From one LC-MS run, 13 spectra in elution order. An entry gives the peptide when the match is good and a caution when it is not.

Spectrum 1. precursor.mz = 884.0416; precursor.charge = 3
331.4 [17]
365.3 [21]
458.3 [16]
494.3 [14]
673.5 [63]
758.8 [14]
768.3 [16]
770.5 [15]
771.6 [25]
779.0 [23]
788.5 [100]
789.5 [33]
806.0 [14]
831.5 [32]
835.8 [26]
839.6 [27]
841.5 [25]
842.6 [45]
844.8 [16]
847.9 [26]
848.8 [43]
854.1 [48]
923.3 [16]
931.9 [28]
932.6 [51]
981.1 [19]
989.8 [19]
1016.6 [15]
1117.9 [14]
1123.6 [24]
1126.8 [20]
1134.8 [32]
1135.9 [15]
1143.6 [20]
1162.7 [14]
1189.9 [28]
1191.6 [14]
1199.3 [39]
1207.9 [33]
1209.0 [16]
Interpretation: VHKEC[Carbamidomethyl]C[Carbamidomethyl]HGDLLEC[Carbamidomethyl]ADDRADLAK, carrying a calcium ion in place of two protons (+37.947 Da) at an undetermined site [40%]
Ions assigned: 331.4 is y3; 365.3 is b3; 673.5 is y6; 758.8 is b12^2; 770.5 is y7-H2O; 788.5 is y7; 789.5 is y7 isotope; 831.5 is y15^2; 835.8 is b21^3; 931.9 is b15^2; 989.8 is b16^2; 1134.8 is y10; 1135.9 is y10 isotope; 1143.6 is y19^2 or b9-H2O; 1207.9 is y20^2

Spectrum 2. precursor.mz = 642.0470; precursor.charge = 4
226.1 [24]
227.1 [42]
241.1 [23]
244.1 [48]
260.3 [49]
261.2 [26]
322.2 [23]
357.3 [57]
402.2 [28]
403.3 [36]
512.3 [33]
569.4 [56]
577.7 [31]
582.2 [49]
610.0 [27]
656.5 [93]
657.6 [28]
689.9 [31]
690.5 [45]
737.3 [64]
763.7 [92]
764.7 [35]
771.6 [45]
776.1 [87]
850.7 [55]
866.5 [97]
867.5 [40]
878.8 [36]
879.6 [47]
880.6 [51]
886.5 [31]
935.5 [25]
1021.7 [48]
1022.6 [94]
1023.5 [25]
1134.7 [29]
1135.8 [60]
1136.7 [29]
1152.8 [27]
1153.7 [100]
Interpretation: EYTGFPDPYDELNSGKGEGVAYR isolated at M+1 [85%]
Modified residues: none
Explained intensity: 20%
Bonds covered: 7 of 22
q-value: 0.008
Ions assigned: 226.1 is b4^2; 512.3 is y10^2; 569.4 is y11^2; 656.5 is y18^3; 690.5 is y13^2; 771.6 is b13^2; 879.6 is y8; 935.5 is y17^2

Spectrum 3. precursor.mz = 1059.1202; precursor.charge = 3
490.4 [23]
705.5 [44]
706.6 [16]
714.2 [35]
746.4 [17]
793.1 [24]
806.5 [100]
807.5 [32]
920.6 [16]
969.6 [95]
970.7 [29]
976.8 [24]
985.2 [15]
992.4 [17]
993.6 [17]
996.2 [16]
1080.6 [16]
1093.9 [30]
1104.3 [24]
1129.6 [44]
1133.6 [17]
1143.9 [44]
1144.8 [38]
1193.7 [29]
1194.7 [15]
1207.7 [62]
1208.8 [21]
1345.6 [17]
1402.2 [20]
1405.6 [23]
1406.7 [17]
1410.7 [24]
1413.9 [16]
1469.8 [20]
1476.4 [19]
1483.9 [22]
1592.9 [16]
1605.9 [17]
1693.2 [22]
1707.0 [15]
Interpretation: NLEENYC[Carbamidomethyl]RNPDGE[Methyl]TGPWC[Carbamidomethyl]YTTNSEVR [15%]; NLEENYC[Carbamidomethyl]R[Methyl]NPDGETGPWC[Carbamidomethyl]YTTNSEVR [10%]; NLEENYC[Carbamidomethyl]RNPD[Methyl]GETGPWC[Carbamidomethyl]YTTNSEVR [5%]
The site of the modification is ambiguous.
Ions assigned for the leading candidate: 490.4 is y4; 705.5 is y6; 706.6 is y6 isotope; 746.4 is b6-NH3; 806.5 is y7; 807.5 is y7 isotope; 969.6 is y8; 970.7 is y8 isotope; 992.4 is y17^2; 1104.3 is b18^2; 1129.6 is y9; 1193.7 is b9; 1194.7 is b9 isotope; 1345.6 is y22^2; 1405.6 is b11; 1406.7 is b11 isotope; 1469.8 is y12

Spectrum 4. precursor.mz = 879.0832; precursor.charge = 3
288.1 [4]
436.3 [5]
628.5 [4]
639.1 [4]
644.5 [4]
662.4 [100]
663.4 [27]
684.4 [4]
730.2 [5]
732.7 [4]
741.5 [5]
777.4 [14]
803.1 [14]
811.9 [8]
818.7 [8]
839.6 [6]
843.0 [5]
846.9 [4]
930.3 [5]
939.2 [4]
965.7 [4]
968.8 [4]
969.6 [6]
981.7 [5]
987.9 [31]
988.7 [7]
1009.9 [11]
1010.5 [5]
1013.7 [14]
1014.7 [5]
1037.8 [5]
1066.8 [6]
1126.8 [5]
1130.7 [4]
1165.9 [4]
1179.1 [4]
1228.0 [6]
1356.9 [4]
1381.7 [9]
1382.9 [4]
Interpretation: GTFAQLSELHC[Carbamidomethyl]DKLHVDPENFR with a sodium ion in place of a proton (+21.982 Da); the site is not settled [40%]
Ions assigned: 436.3 is y3; 662.4 is y5; 663.4 is y5 isotope; 777.4 is y6; 803.1 is b14-H2O^2; 811.9 is b14^2; 930.3 is b16^2; 969.6 is b9; 987.9 is b17^2; 1009.9 is y16^2; 1013.7 is y8; 1014.7 is y8 isotope; 1126.8 is y9; 1165.9 is y19^2; 1381.7 is b12

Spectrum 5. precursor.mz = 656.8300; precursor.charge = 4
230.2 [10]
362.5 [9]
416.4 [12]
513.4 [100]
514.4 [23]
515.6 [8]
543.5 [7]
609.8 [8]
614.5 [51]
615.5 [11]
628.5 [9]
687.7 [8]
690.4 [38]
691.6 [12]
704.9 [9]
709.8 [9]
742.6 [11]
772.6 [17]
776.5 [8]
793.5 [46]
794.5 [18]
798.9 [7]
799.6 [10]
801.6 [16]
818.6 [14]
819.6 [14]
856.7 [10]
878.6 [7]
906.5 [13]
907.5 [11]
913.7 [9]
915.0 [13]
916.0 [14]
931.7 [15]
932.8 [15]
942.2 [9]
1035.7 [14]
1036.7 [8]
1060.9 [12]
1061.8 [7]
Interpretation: TKTETITGFQVDAIPANGQTPIQR with a calcium ion in place of two protons (+37.947 Da); the site is not settled [40%]
Ions assigned: 230.2 is b2; 416.4 is y3; 513.4 is y4; 514.4 is y4 isotope; 614.5 is y5; 615.5 is y5 isotope; 709.8 is y13^2; 742.6 is y6; 772.6 is b14^2; 799.6 is y7; 856.7 is b16^2; 913.7 is b17^2 or y8; 942.2 is b18^2

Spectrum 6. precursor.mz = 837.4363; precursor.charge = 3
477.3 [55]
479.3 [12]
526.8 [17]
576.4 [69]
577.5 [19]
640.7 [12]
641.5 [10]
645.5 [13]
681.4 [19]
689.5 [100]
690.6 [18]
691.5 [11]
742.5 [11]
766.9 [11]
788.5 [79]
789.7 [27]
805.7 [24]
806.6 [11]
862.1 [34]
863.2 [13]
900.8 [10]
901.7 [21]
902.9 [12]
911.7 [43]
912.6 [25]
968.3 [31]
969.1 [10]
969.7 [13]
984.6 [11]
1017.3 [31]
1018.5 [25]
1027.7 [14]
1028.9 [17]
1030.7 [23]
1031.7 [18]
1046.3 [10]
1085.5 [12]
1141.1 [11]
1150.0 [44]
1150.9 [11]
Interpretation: VLEDSDLKKSDIDEIVLVGGSTR + a sodium ion in place of a proton (+21.982 Da) (site open) [90%]
Ions assigned: 477.3 is y5; 576.4 is y6; 577.5 is y6 isotope; 689.5 is y7; 690.6 is y7 isotope; 788.5 is y8; 789.7 is y8 isotope; 805.7 is b14^2; 862.1 is b15^2; 901.7 is y9; 911.7 is b16^2; 968.3 is b17^2; 1017.3 is b18^2; 1027.7 is y19^2; 1030.7 is y10; 1031.7 is y10 isotope; 1046.3 is b19^2; 1150.0 is y21^2

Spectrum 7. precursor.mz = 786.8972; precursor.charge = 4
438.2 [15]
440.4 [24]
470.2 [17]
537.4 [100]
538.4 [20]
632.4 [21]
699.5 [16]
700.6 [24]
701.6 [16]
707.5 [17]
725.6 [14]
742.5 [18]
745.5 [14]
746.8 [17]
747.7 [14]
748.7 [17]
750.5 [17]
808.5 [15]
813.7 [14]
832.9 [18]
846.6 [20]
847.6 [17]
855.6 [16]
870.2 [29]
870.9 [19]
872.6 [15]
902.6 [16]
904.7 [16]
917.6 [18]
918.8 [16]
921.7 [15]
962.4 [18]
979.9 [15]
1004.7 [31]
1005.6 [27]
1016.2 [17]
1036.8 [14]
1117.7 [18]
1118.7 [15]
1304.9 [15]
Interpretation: VYEGERPLTKDNHLLGTFDLTGIPPAPR, carrying a calcium ion in place of two protons (+37.947 Da) at an undetermined site [40%]
Ions assigned: 440.4 is y4; 537.4 is y5; 538.4 is y5 isotope; 632.4 is y6-H2O; 707.5 is y7; 746.8 is y14^2; 808.5 is y8; 813.7 is b21^3 or b7-H2O; 918.8 is y25^3; 921.7 is y9; 962.4 is b17^2; 1016.2 is y27^3; 1304.9 is b23^2

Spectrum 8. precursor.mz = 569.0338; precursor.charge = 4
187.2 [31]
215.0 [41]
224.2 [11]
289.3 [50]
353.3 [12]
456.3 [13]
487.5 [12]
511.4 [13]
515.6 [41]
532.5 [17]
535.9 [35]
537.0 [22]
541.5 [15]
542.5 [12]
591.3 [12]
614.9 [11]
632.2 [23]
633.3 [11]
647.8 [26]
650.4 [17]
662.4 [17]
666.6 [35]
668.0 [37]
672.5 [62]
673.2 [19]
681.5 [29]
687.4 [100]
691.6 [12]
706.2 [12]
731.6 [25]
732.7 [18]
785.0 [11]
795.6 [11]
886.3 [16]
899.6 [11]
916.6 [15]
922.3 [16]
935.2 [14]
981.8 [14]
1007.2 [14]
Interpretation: no peptide assigned

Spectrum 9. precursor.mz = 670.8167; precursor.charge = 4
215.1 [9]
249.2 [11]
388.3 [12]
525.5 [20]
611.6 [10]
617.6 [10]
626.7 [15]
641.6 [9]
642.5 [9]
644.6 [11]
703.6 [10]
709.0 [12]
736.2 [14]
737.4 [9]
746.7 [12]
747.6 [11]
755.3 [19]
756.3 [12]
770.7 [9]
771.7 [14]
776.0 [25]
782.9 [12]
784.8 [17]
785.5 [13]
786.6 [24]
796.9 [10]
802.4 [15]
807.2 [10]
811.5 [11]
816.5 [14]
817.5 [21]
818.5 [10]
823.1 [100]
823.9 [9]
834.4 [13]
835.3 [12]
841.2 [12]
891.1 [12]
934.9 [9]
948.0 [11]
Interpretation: TILDDLRTEDHFSVVDFNHNVR and a calcium ion in place of two protons (+37.947 Da), position not fixed by the fragments [40%]
Ions assigned: 215.1 is b2; 388.3 is y3; 525.5 is y4; 736.2 is y12^2; 786.6 is y6; 823.1 is y20^3; 841.2 is b14^2; 948.0 is b16^2

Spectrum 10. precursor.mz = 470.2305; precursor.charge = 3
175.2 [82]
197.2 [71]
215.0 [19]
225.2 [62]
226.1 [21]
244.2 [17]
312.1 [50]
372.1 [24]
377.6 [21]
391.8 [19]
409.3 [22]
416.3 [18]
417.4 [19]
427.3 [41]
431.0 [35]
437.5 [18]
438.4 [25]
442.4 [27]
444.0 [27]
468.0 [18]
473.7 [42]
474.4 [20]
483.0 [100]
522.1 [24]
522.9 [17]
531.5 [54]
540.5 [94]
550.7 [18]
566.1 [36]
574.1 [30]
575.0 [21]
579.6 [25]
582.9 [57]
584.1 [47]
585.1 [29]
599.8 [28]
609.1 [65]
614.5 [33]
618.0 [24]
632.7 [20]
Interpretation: ELSDFISYLKR and a calcium ion in place of two protons (+37.947 Da), position not fixed by the fragments [90%]
Ions assigned: 175.2 is y1; 225.2 is b2-H2O; 372.1 is b6^2; 416.3 is y3; 427.3 is y10^3; 540.5 is y8^2; 579.6 is y4; 618.0 is b10^2

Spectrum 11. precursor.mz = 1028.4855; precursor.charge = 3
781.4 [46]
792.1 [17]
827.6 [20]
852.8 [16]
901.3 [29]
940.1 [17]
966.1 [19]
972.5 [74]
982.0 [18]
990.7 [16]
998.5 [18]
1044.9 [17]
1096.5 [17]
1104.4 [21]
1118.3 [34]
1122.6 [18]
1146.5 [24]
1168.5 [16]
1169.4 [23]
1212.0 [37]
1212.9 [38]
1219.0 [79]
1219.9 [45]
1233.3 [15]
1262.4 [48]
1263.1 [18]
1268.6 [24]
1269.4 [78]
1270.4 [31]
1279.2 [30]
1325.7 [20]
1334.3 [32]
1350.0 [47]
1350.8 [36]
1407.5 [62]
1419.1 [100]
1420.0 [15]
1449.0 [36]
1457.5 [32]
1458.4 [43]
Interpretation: AVTDC[Propionamide]TSNFC[Carbamidomethyl]LFQSTSKDLLFRDDTK [35%]
Ions assigned: 781.4 is y6; 827.6 is y14^2; 901.3 is y15^2; 1122.6 is y9; 1168.5 is y19^2; 1212.0 is y20^2; 1262.4 is y21^2; 1419.1 is b24^2; 1457.5 is y24^2

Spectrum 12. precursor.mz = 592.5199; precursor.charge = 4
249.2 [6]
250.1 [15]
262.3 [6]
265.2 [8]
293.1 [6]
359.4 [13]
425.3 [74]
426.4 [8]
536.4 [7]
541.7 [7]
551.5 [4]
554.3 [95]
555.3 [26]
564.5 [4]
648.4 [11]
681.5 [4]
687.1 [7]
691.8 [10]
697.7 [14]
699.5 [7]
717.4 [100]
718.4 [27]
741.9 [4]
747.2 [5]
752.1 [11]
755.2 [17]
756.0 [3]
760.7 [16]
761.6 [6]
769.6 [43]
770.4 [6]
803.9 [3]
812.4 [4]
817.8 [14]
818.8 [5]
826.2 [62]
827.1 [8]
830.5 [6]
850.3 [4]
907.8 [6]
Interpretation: NYQEAKDVFLGSFLYEYSR + a calcium ion in place of two protons (+37.947 Da) (site open) [90%]
Ions assigned: 250.1 is a2; 262.3 is y2; 359.4 is y5^2; 425.3 is y3; 426.4 is y3 isotope; 536.4 is y4-H2O; 554.3 is y4; 555.3 is y4 isotope; 697.7 is y17^3; 699.5 is y5-H2O; 717.4 is y5; 718.4 is y5 isotope; 752.1 is y18^3; 760.7 is b13-H2O^2 or b13-NH3^2; 769.6 is b13^2; 812.4 is y6-H2O; 817.8 is y13^2; 826.2 is b14^2; 830.5 is y6

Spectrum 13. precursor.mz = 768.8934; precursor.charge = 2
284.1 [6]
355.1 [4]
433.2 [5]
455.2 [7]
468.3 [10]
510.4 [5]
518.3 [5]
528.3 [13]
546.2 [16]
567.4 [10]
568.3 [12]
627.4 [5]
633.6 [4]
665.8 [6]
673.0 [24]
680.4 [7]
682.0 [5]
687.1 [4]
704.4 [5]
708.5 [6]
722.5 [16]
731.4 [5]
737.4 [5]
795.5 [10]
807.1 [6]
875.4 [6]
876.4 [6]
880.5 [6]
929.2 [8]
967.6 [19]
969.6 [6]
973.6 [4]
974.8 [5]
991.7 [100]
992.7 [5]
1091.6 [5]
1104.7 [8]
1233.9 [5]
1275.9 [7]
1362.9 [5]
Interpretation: none found

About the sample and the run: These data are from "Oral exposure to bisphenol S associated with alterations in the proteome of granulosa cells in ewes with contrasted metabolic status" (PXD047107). Species of origin: Ovis aries. The study examines how chronic oral bisphenol S exposure (0 or 50 µg/kg/day) affects the granulosa cell proteome of ewes on restricted or well-fed diets, in a 2x2 design with 4 pooled biological replicates per group. Conditions of this sample: strain: Ile-de-France; material: granulosa cells from preovulatory follicles; fraction: gel band 1. Digest: trypsin. The experiment used LTQ Orbitrap Velos as its mass spectrometer. Expect fragment mass errors of up to 0.5 m/z.